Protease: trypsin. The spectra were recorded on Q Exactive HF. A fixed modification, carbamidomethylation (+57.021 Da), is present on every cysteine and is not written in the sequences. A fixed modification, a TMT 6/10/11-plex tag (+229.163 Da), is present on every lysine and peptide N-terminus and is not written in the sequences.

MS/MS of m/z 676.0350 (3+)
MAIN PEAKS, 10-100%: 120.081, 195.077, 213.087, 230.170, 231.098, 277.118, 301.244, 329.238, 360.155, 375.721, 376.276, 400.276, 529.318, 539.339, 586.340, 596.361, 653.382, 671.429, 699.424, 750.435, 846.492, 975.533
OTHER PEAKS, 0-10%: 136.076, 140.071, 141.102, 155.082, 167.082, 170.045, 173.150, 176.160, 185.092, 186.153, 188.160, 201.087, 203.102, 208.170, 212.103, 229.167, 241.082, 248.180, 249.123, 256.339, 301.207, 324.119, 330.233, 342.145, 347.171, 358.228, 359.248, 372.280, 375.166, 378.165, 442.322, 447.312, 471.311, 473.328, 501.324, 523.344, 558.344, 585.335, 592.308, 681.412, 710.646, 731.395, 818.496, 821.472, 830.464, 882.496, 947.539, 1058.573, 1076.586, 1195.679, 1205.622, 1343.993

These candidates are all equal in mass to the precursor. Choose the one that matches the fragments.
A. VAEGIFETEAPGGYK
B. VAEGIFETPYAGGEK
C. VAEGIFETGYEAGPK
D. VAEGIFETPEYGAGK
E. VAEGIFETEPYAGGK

(A)
Matched fragment ions of the b and y series: 16 for A, 9 for B, 10 for C, 9 for D and 11 for E.

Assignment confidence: 0.99
Peak annotations: 120.081 = Imm-F | 136.076 = Imm-Y | 155.082 = PG internal | 201.087 = AE internal | 203.102 = ET-CO internal | 212.103 = PGG internal | 213.087 = ET-H2O internal | 230.170 = tag ion | 231.098 = ET internal | 249.123 = FE-CO internal | 277.118 = FE internal | 301.244 = a1 | 329.238 = b1 | 359.248 = y1-NH3 | 360.155 = FET-H2O internal | 372.280 = a2 | 375.166 = PGGY internal | 375.721 = y5++ | 376.276 = y1 | 378.165 = FET internal | 400.276 = b2 | 501.324 = a3 | 529.318 = b3 | 539.339 = y2 | 558.344 = a4 | 586.340 = b4 | 596.361 = y3 | 653.382 = y4 | 671.429 = a5 | 681.412 = b5-H2O | 699.424 = b5 | 750.435 = y5 | 818.496 = a6 | 821.472 = y6 | 846.492 = b6 | 947.539 = a7 | 975.533 = b7 | 1058.573 = b8-H2O | 1076.586 = b8 | 1205.622 = b9